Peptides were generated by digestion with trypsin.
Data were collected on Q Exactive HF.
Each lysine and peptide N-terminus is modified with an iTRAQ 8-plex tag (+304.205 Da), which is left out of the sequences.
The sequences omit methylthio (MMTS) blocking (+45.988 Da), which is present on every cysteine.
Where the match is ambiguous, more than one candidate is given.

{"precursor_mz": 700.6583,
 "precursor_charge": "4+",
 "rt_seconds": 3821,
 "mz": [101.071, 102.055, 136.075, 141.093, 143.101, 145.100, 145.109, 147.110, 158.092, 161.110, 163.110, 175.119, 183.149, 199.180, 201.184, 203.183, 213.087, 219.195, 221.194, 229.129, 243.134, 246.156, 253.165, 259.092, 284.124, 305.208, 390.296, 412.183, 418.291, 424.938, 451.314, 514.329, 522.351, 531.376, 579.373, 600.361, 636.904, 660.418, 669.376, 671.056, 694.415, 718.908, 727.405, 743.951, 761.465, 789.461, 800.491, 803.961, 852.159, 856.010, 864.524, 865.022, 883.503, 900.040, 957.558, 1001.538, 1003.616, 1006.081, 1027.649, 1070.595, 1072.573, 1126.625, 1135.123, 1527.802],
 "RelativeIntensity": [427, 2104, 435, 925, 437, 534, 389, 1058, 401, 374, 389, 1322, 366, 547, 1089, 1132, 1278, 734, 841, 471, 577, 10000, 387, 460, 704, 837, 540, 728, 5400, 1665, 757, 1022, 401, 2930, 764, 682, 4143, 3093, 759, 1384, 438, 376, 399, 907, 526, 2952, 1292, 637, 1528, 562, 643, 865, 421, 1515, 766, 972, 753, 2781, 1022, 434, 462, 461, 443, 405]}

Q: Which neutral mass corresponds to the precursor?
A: 2798.604 Da [(m/z − 1.00728) × 4].

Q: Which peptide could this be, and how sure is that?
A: LLEEPDAQLVDIRPLKDAR (very strong)

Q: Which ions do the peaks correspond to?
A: immonium Q (101.071); immonium E (102.055); y1-NH3 (158.092); y1 (175.119); int. PD (213.087); y2-NH3 (229.129); int. LE (243.134); y2 (246.156); int. EE (259.092); int. PDA (284.124); a1 (390.296); int. PDAQ (412.183); b1 (418.291); y8 3+ (424.938); b2 (531.376); y13 3+ (600.361); y8 2+ (636.904); b3 (660.418); y15 3+ (671.056); y9 2+ (694.415); y10 2+ (743.951); a4 (761.465); b4 (789.461); y11 2+ (800.491); b17 3+ (852.159); y12-NH3 2+ (856.010); y12 2+ (864.524); y12 2+ 13C (865.022); y13 2+ (900.040); y14 2+ (957.558); b6 (1001.538); y6 (1003.616); y15 2+ (1006.081); y16 2+ (1070.595); b7 (1072.573); y17-NH3 2+ (1126.625); y17 2+ (1135.123); b11 (1527.802)

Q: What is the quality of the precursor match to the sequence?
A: The calculated m/z equals 700.6602; accordingly, the error equals -2.7 ppm.

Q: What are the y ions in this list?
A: y1, y2, y6, y8, y9, y10, y11, y12, y13, y14, y15, y16 and y17.